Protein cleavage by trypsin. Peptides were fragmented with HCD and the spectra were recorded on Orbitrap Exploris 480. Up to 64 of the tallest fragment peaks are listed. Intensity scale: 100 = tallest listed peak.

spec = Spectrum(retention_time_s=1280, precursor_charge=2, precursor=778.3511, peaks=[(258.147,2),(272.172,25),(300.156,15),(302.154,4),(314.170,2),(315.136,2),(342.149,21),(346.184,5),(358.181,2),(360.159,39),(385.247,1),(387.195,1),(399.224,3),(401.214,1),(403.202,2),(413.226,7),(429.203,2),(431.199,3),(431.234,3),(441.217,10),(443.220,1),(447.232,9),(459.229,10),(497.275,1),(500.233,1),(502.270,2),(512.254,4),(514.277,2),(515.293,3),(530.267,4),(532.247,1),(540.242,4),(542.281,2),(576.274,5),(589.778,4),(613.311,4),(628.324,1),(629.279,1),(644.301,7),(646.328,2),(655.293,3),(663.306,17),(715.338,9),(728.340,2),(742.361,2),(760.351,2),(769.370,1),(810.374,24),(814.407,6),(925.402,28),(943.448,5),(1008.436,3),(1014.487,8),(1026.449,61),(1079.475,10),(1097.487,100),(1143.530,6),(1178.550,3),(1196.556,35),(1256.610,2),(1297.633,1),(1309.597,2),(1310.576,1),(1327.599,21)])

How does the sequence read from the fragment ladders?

A precursor at m/z 778.3511 with charge 2+ means a neutral mass of 1554.688 Da.

y ladder as read from the C-terminus, with water plus a proton (19.018) as the base:
y ion 346.184: +327.166 = a stretch that the mass alone does not identify
y ion 447.232: +101.048 = T
y ion 576.274: +129.042 = E
y ion 663.306: +87.032 = S
y ion 810.374: +147.068 = F
y ion 925.402: +115.028 = D
y ion 1026.449: +101.047 = T
y ion 1097.487: +71.038 = A
y ion 1196.556: +99.069 = V
y ion 1327.599: +131.043 = M
Delta (MH+ - last y): 228.10 = a gap that may be D + L/I, or E + V, or M + P, or N + N (this step gives no order)

b series, read from the N-terminus, beginning at a proton (1.007):
b ion 360.159: +359.152 = a stretch that the mass alone does not identify
b ion 459.229: +99.070 = V
b ion 530.267: +71.038 = A

These steps get as far as [228.10 Da]MVATDFSET[327.166 Da], leaving the gaps open.

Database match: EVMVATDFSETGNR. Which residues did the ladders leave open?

The gap of 228.10 is EV, calculated 228.111.
The gap of 327.166 is GNR, calculated 327.166.
Total: 1554.698 Da calculated, 1554.688 Da from the precursor.

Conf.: good, 90%
Fragment annotation:
ion	m/z
int. MVA	302.15
b3-H2O	342.15
y3	346.18
b3	360.16
int. MVAT	403.20
a4	431.23
b4-H2O	441.22
y4	447.23
b4	459.23
a5	502.27
b5-H2O	512.25
b5	530.27
y10-H2O++	540.24
y5	576.27
y11-H2O++	589.78
y12-H2O++	655.29
y6	663.31
y7	810.37
y8	925.40
y9-H2O	1008.44
y9	1026.45
y10-H2O	1079.48
y10	1097.49
y11-H2O	1178.55
y11	1196.56
y12-H2O	1309.60
y12-NH3	1310.58
y12	1327.60